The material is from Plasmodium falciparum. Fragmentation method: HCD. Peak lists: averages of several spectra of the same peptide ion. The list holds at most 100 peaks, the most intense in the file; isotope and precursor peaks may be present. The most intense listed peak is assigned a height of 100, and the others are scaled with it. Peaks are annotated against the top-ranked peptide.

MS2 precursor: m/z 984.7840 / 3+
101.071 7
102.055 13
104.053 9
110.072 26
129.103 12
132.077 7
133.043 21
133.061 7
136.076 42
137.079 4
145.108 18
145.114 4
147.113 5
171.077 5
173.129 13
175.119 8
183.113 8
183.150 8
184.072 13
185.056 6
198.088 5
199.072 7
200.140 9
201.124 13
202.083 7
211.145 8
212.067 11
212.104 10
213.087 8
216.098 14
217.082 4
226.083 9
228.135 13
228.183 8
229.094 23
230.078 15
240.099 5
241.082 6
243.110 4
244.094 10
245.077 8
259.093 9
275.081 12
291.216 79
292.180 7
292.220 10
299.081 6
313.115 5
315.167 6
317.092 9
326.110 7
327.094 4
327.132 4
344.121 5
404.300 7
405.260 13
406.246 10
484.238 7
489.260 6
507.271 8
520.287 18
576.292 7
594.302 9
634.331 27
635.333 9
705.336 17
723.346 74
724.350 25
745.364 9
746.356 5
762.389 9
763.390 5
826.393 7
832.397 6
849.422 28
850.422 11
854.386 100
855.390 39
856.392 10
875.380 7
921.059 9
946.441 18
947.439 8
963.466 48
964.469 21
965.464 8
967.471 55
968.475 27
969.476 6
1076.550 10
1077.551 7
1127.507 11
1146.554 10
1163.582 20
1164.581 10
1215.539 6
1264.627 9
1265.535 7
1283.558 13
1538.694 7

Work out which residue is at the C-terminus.
The residue is lysine (K).

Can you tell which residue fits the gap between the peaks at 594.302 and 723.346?
The interval measures 129.044 and matches glutamate (E), residue mass 129.043.

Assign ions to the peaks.
291.216 -> y1 +K(itraq4); 406.246 -> y2 +D; 520.287 -> y3 +N; 634.331 -> y4 +N; 762.389 -> y5 +Q; 849.422 -> y6 +S; 963.466 -> y7 +N; 1076.550 -> y8 +I; 1163.582 -> y9 +S; 1264.627 -> y10 +T; 1538.694 -> y12 +NC(cam); 826.393 -> y13 2+ +I; 292.180 -> b1 +(itraq4)-F; 507.271 -> b3 +NT; 594.302 -> b4 +S; 723.346 -> b5 +E; 854.386 -> b6 +M; 967.471 -> b7 +I; 1127.507 -> b8 +C(cam); 745.364 -> y5-NH3; 832.397 -> y6-NH3; 946.441 -> y7-NH3; 1146.554 -> y9-NH3; 489.260 -> b3-H2O; 576.292 -> b4-H2O; 705.336 -> b5-H2O; 1283.558 -> b10-H2O; 173.129 -> internal SI-CO; 183.113 -> internal SI-H2O; 184.072 -> internal NS-H2O; 198.088 -> internal NT-H2O; 199.072 -> internal SE-H2O; 200.140 -> internal IN-CO; 201.124 -> internal SI; 202.083 -> internal NS; 216.098 -> internal NT; 217.082 -> internal SE; 228.135 -> internal IN; 229.094 -> internal NN; 230.078 -> internal ND; 243.110 -> internal QN; 275.081 -> internal NC(cam); 315.167 -> internal SIN; 344.121 -> internal NND; 101.071 -> Q immonium; 102.055 -> E immonium; 104.053 -> M immonium; 133.043 -> C(cam) immonium; 145.108 -> cleaved tag; 292.220 -> y1 isotope; 635.333 -> y4 isotope; 724.350 -> b5 isotope; 746.356 -> y5-NH3 isotope; 763.390 -> y5 isotope; 850.422 -> y6 isotope; 855.390 -> b6 isotope; 856.392 -> b6 2nd isotope; 947.439 -> y7-NH3 isotope; 964.469 -> y7 isotope; 965.464 -> y7 2nd isotope; 968.475 -> b7 isotope; 969.476 -> b7 2nd isotope; 1077.551 -> y8 isotope; 1164.581 -> y9 isotope

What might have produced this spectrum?
  (itraq4)-FNTSEMIC(cam)SSINC(cam)TSINSQNNDK(itraq4) [0.99]

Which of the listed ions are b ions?
b1, b3, b4, b5, b6, b7 and b8.